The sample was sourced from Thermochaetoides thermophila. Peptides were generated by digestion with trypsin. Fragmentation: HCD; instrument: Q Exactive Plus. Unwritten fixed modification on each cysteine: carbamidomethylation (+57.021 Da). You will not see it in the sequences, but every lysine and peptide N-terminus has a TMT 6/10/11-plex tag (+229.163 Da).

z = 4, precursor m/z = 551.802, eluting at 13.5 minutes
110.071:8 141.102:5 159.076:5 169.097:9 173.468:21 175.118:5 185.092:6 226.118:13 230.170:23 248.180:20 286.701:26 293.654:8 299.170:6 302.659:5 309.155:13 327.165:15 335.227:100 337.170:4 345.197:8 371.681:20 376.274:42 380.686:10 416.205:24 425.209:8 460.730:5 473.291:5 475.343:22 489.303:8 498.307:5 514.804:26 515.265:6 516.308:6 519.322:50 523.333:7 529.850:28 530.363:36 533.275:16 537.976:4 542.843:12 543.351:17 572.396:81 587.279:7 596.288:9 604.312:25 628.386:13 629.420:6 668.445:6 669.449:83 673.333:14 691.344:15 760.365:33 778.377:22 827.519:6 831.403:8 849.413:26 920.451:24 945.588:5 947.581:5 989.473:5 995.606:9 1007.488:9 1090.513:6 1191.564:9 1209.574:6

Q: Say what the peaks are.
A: internal PA-CO 141.102, internal AS 159.076, internal PA 169.097, internal PAG 226.118, tag ion 230.170, y3²⁺ 286.701, internal TPAG 327.165, y4²⁺ 335.227, b1 345.197, y1 376.274, y2 475.343, y8-H2O²⁺ 489.303, y8²⁺ 498.307, b3-H2O 515.265, b3 533.275, y3 572.396, b4 604.312, y4 669.449, b5-H2O 673.333, b5 691.344, b6-H2O 760.365, b6 778.377, y6 827.519, b7-H2O 831.403, b7 849.413, b8 920.451, b9-H2O 989.473, y8 995.606, b9 1007.488, b10-H2O 1090.513, b11-H2O 1191.564, b11 1209.574

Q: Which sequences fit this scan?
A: DSTASSAASTTPAGTPPVK
Confidence in the match: 99%
Could also be: nothing close